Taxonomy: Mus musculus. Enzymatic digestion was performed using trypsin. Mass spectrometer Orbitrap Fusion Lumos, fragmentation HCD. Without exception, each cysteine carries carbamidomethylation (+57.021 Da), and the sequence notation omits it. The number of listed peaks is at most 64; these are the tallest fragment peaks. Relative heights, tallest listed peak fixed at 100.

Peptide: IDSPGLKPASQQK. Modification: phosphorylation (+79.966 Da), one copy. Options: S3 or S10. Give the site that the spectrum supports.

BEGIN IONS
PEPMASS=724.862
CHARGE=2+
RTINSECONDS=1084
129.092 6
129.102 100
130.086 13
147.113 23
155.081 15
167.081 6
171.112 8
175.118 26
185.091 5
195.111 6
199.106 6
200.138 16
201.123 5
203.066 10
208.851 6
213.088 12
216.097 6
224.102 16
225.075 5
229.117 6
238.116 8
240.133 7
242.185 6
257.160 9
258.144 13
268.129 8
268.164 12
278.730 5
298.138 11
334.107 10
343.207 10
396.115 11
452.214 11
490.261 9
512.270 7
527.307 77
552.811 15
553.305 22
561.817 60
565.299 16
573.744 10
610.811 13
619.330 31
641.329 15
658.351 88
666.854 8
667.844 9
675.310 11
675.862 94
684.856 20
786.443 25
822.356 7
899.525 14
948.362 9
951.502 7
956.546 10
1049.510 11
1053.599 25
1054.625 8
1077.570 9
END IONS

Site: S3. Peptide: IDS(+79.97)PGLKPASQQK. Compatible with y10^2+ at 527.307, y6 at 658.351 and y7 at 786.443: S3. Not compatible: S10.

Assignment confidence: almost certain, 99%
Fragment annotation:
| m/z | ion |
|---|---|
| 129.102 | y1-H2O |
| 130.086 | y1-NH3 |
| 147.113 | y1 |
| 155.081 | internal PG |
| 171.112 | internal GL |
| 201.123 | a2 |
| 216.097 | internal SQ |
| 229.117 | b2 |
| 242.185 | internal LK |
| 257.160 | y2-H2O |
| 258.144 | y2-NH3 |
| 268.164 | internal PGL |
| 298.138 | b3-H3PO4 |
| 396.115 | b3 |
| 452.214 | b5-H3PO4 |
| 490.261 | y4 |
| 527.307 | y10^2+ |
| 561.817 | y11-H3PO4^2+ |
| 565.299 | b6-H3PO4 |
| 610.811 | y11^2+ |
| 619.330 | y12-H3PO4^2+ |
| 641.329 | y6-NH3 |
| 658.351 | y6 |
| 675.862 | p-H3PO4^2+ |
| 786.443 | y7 |
| 899.525 | y8 |
| 956.546 | y9 |
| 1053.599 | y10 |